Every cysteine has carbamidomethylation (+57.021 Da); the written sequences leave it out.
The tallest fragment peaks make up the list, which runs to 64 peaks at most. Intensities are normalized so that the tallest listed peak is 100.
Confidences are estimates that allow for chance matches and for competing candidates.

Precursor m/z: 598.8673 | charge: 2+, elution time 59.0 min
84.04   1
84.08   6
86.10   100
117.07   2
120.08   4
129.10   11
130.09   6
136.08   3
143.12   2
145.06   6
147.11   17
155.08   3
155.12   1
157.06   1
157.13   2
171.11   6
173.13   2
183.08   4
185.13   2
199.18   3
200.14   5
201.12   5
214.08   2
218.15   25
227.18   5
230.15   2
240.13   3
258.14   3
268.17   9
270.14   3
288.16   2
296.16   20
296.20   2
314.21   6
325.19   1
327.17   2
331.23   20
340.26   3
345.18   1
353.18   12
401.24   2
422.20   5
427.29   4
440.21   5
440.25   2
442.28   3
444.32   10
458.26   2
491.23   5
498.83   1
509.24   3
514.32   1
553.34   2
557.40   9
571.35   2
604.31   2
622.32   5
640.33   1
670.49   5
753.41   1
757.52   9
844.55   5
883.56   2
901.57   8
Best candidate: [-17.0265]-QALGSSLLIIAK [very high]
Calculated monoisotopic mass: 1195.7176 Da
Matched intensity: 91%
Backbone bonds with an ion: 10 of 11
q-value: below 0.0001
From protein: Histidinol dehydrogenase (hisD, B6EJ88)
Order taken from the database: Q1-A2
Identified fragments:
- 84.04: a1
- 84.08: imm K-NH3
- 86.10: imm L/I
- 117.07: int GS-CO
- 129.10: y1-H2O
- 130.09: y1-NH3
- 143.12: int LG-CO
- 145.06: int GS
- 147.11: y1
- 155.08: a2
- 157.13: int AL-CO
- 171.11: int LG
- 183.08: b2
- 185.13: int AL
- 199.18: int LL-CO
- 200.14: y2-H2O
- 201.12: y2-NH3
- 218.15: y2
- 227.18: int LL
- 240.13: int LGS-H2O
- 258.14: int LGS
- 268.17: a3
- 270.14: int SSL-H2O
- 288.16: int SSL
- 296.16: b3
- 314.21: y3-NH3
- 325.19: a4
- 331.23: y3
- 340.26: int LLI
- 345.18: int LGSS
- 353.18: b4
- 401.24: int SSLL
- 422.20: b5-H2O
- 427.29: y4-NH3
- 440.21: b5
- 442.28: y9-H2O 2+
- 444.32: y4
- 498.83: y10-H2O 2+
- 509.24: b6-H2O
- 557.40: y5
- 622.32: b7-H2O
- 640.33: b7
- 670.49: y6
- 753.41: b8
- 757.52: y7
- 844.55: y8
- 883.56: y9-H2O
- 901.57: y9

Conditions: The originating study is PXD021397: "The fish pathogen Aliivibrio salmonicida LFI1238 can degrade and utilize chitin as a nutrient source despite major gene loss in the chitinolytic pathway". Sampled organism(s): Aliivibrio salmonicida LFI1238. Recorded for this sample: strain: LFI1238; medium: minimal medium with 1% beta-chitin as sole carbon source; time: mid-exponential phase. Protein cleavage by trypsin. The spectra come from Q Exactive, and fragmentation was by HCD.